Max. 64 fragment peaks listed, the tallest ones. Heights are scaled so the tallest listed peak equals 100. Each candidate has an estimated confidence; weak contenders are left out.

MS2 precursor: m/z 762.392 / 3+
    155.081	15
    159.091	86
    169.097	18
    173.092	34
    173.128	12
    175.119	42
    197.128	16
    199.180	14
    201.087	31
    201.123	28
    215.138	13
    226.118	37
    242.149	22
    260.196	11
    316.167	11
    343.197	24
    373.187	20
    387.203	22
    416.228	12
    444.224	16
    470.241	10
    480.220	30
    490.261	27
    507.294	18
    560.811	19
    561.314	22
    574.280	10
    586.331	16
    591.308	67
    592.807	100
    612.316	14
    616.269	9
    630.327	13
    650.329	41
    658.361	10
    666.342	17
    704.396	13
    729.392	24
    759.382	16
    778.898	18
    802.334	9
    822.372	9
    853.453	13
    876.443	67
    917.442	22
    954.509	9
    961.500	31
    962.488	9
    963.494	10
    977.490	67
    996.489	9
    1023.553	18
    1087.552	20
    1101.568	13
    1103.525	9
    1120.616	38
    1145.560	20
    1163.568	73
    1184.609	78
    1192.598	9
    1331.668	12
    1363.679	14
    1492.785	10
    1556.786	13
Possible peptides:
  AAVTPAFAPQFPGLN(-nh3)GLGISM(ox)AR | 70%
  something unlisted | 30%
Fragment matches: 175.12 y1 | 480.22 y4 | 650.33 y6 | 917.44 y9 | 1087.55 y11 | 1184.61 y12 | 592.81 y12++ | 1331.67 y13 | 666.34 y13++ | 1556.79 y15 | 778.90 y15++ | 242.15 b3 | 343.20 b4 | 658.36 b7 | 729.39 b8 | 954.51 b10 | 1101.57 b11 | 586.33 y6-CH4SO | 853.45 y9-CH4SO | 1023.55 y11-CH4SO | 1120.62 y12-CH4SO | 560.81 y12-CH4SO++ | 1492.79 y15-CH4SO | 316.17 PAF internal | 373.19 PQF internal | 387.20 PAFA internal | 444.22 FAPQ internal | 470.24 PQFP internal | 612.32 PAFAPQ internal | 561.31 y12-CH4SO++ 13C

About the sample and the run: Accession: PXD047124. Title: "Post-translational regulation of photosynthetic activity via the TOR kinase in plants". Sample origin: Nicotiana benthamiana. Recorded for this sample: material: leaf; treatment: biotin labelling; time: 30 min; extract: streptavidin enrichment of biotinylated proteins. The enzyme used for digestion was trypsin. Data were collected with HCD fragmentation on Q Exactive.